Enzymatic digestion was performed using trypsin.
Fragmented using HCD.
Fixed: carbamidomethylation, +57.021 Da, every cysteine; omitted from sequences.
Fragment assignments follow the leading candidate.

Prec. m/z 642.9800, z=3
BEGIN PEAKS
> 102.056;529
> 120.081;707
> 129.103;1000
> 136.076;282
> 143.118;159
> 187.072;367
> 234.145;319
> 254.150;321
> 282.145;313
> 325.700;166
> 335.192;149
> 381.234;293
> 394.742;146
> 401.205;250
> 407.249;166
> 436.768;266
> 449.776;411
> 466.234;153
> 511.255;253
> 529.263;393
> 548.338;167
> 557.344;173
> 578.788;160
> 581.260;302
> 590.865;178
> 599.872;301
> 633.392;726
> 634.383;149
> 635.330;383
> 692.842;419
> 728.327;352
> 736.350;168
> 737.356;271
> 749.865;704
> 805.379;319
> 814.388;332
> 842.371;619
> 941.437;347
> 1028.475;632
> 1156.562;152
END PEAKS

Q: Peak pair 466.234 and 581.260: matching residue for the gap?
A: The step is 115.026; aspartate (D) has residue mass 115.027 and matches it.

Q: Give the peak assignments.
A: 234.145 (y2+ +SK), 335.192 (y3+ +T), 466.234 (y4+ +M), 581.260 (y5+ +D), 728.327 (y6+ +F), 842.371 (y7+ +N), 941.437 (y8+ +V), 1028.475 (y9+ +S), 1156.562 (y10+ +K), 578.788 (y10++), 635.330 (y11++ +L), 692.842 (y12++ +D), 749.865 (y13++ +N), 814.388 (y14++ +E), 187.072 (b2+ +EG), 129.103 (y1-H2O+), 805.379 (y14-H2O++), 282.145 (b3-H2O+), 102.056 (a1+), 120.081 (imm F)

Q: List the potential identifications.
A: EGLENDLKSVNFDMTSK (90%)

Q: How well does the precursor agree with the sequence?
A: theoretical_mz=642.9753; error=+7.3 ppm.

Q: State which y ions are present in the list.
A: y2, y3, y4, y5, y6, y7, y8, y9, y10, y11, y12, y13 and y14.

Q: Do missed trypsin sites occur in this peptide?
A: 1 altogether: after K8.